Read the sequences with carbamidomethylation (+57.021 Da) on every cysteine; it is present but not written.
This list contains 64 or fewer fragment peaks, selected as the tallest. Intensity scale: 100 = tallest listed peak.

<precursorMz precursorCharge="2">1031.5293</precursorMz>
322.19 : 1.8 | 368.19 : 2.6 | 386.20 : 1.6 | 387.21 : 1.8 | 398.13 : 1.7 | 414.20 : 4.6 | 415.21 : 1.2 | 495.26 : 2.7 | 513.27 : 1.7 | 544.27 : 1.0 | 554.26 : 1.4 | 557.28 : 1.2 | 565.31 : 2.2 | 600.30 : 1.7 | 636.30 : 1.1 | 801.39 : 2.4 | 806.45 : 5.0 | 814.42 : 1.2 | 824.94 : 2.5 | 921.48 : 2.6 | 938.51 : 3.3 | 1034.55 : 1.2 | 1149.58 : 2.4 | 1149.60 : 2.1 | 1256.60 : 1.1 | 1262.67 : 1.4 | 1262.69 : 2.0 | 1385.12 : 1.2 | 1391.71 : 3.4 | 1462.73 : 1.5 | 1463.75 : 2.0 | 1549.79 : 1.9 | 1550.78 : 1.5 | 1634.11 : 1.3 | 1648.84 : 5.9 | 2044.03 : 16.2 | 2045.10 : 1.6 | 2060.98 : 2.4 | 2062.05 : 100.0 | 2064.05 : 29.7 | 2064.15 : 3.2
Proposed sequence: EGNIVSAELDIDQLKDFR, 99%
PTMs: none
Molecular formula: C89H144N24O32
Calculated mass: 2061.0378 Da
Precursor mass error: +3.0 ppm
Intensity explained: 21%
Cleavages seen: 12 of 17
Peak assignments:
- 322.19: y2
- 414.20: b4
- 495.26: b5-H2O
- 513.27: b5
- 565.31: y4
- 600.30: b6
- 806.45: y6
- 824.94: y14 2+
- 921.48: y7
- 938.51: y16 2+
- 1034.55: y8
- 1149.58: y9
- 1256.60: b12
- 1262.67: y10
- 1391.71: y11
- 1462.73: y12
- 1463.75: y12 isotope
- 1549.79: y13
- 1648.84: y14

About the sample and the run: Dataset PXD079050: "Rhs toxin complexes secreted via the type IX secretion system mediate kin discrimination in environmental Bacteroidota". The origin of the sample is Chryseobacterium nematophagum. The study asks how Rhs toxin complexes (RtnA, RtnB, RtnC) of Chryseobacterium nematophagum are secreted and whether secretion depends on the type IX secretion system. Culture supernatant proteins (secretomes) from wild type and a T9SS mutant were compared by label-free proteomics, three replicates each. The sample: material: culture supernatant (secreted proteins); time: overnight culture; extract: TCA precipitation. Cleaved with trypsin. Analysis was carried out on timsTOF HT.